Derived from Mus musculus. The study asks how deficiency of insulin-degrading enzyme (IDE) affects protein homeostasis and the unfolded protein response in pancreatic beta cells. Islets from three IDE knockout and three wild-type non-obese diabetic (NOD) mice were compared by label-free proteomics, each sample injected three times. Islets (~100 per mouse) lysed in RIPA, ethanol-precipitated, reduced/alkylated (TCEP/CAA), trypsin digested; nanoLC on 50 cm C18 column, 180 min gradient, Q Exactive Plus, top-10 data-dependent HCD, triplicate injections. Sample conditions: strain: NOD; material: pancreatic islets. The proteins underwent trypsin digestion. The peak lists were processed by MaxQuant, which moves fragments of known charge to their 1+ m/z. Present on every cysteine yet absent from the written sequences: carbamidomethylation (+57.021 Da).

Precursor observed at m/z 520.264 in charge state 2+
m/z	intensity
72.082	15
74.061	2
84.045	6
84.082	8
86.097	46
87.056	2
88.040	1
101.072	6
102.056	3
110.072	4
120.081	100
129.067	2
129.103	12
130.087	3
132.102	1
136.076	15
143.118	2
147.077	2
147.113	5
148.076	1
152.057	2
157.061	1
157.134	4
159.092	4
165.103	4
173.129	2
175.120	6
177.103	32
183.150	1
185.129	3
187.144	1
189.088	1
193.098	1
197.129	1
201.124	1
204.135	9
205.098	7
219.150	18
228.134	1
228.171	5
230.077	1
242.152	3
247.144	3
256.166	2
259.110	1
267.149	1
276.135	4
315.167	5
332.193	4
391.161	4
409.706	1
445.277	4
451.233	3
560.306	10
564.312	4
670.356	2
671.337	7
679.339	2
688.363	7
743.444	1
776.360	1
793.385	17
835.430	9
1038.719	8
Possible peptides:
1. GFFQDLQGK | almost certain, 99%
Mods: none
Calculated monoisotopic mass: 1038.5134 Da
Matched intensity: 66%
Bonds covered: 7 of 8
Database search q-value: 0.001
Taxon: Mus musculus
Explained peaks:
72.082	15	?
74.061	2	?
84.045	6	Q-NH3 immonium
84.082	8	K-NH3 immonium
86.097	46	L/I immonium
87.056	2	?
88.040	1	D immonium
101.072	6	Q immonium
102.056	3	?
110.072	4	?
120.081	100	F immonium
129.067	2	?
129.103	12	y1-H2O
130.087	3	y1-NH3
132.102	1	?
136.076	15	?
143.118	2	?
147.077	2	?
147.113	5	y1
148.076	1	?
152.057	2	?
157.061	1	?
157.134	4	?
159.092	4	?
165.103	4	?
173.129	2	?
175.120	6	?
177.103	32	a2
183.150	1	?
185.129	3	?
187.144	1	?
189.088	1	?
193.098	1	?
197.129	1	?
201.124	1	?
204.135	9	y2
205.098	7	b2
219.150	18	?
228.134	1	?
228.171	5	?
230.077	1	?
242.152	3	int. LQ
247.144	3	?
256.166	2	?
259.110	1	?
267.149	1	?
276.135	4	int. FQ
315.167	5	y3-NH3
332.193	4	y3
391.161	4	int. FQD
409.706	1	y7-NH3++
445.277	4	y4
451.233	3	?
560.306	10	y5
564.312	4	?
670.356	2	y6-H2O
671.337	7	y6-NH3
679.339	2	?
688.363	7	y6
743.444	1	?
776.360	1	?
793.385	17	?
835.430	9	y7
1038.719	8	?